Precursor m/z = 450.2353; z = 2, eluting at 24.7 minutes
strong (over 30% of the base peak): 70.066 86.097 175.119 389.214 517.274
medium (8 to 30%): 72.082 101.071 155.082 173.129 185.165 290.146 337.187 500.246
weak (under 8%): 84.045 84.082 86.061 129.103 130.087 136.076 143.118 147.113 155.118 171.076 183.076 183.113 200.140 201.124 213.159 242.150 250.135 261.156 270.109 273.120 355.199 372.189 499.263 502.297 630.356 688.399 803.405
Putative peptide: (-17.03)-QASLQVDR
Conf.: near certain, 99%
Competing matches: none
Modified residues: cyclisation to pyroglutamate on the N-terminus
Chemical formula: C37H62N12O14
Theoretical neutral mass: 898.4508 Da
Error: +5.8 ppm
Bond coverage: 6 of 7
Source protein: Contactin-associated protein-like 2 (CNTNAP2, A0ABI7ZAA2)
Precursor neutral mass: 898.456 Da
Order not fixed by the main ion series: Q1-A2
Fragment ions:
175.119: y1+
290.146: y2+
389.214: y3+
517.274: y4+
630.356: y5+
183.076: b2+
270.109: b3+
273.120: y2-NH3+
372.189: y3-NH3+
499.263: y4-H2O+
500.246: y4-NH3+
250.135: y4-H2O++
84.045: a1+
155.082: a2+
173.129: int. SL-CO
183.113: int. SL-H2O
201.124: int. SL
242.150: int. LQ
72.082: immonium V
86.097: immonium L/I
101.071: immonium Q

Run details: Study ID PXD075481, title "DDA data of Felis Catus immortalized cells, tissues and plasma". Organism(s): Felis catus. Recorded for this sample: material: brain tissue; health: healthy. Enzyme: trypsin. Acquisition details: instrument Q Exactive HF, fragmentation HCD.